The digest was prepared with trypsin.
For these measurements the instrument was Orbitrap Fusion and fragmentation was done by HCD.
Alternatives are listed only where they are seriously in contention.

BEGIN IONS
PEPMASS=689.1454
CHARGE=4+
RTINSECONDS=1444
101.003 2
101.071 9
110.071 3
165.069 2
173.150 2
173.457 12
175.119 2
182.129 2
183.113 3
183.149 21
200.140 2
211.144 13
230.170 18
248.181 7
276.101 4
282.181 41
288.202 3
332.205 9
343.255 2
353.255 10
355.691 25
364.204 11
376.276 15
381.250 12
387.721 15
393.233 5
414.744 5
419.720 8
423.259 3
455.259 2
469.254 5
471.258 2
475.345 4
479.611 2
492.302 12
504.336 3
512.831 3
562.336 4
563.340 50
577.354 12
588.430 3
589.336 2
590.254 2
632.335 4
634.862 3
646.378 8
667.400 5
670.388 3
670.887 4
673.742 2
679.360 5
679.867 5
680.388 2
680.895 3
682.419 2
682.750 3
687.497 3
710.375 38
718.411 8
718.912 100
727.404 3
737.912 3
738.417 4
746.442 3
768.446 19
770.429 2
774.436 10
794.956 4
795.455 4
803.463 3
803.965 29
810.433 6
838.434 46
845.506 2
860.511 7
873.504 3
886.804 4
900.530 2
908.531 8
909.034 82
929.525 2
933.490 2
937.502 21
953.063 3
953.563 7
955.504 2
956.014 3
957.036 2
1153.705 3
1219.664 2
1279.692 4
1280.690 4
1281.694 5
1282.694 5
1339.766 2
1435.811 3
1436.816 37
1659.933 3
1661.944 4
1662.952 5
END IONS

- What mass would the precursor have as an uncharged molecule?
  Neutral mass = 4 × (m/z − 1.00728) = 2752.552 Da.

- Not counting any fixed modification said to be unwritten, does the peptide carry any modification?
  Yes, report a TMT 6/10/11-plex tag on the N-terminus, oxidation on M4, a TMT 6/10/11-plex tag on K15 and a TMT 6/10/11-plex tag on K18.

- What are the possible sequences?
  [+229.1629]-YVAM[+15.9949]QVPIAVPADEK[+229.1629]YQK[+229.1629] (high, 99%)

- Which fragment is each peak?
  101.071 (Imm-Q) | 183.149 (int PI-CO) | 211.144 (int PI) | 230.170 (tag ion) | 276.101 (int M[+15.9949]Q) | 282.181 (int PIA) | 376.276 (y1) | 381.250 (int VPIA) | 393.233 (b1) | 479.611 (y8 3+) | 492.302 (b2) | 504.336 (y2) | 512.831 (y4 2+) | 563.340 (b3) | 577.354 (y5 2+) | 634.862 (y6 2+) | 646.378 (b4-CH4SO) | 667.400 (y3) | 670.388 (y7 2+) | 670.887 (y7 2+ isotope) | 710.375 (b4) | 718.912 (y8 2+) | 768.446 (y9 2+) | 770.429 (int PADEK[+229.1629]) | 774.436 (b5-CH4SO) | 794.956 (y10-H2O 2+) | 795.455 (y10-NH3 2+) | 803.965 (y10 2+) | 838.434 (b5) | 860.511 (y11 2+) | 873.504 (b6-CH4SO) | 909.034 (y12 2+) | 933.490 (int PADEK[+229.1629]Y) | 937.502 (b6) | 1153.705 (y5) | 1339.766 (y7) | 1436.816 (y8)

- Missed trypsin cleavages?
  The sequence shows 1: after K15.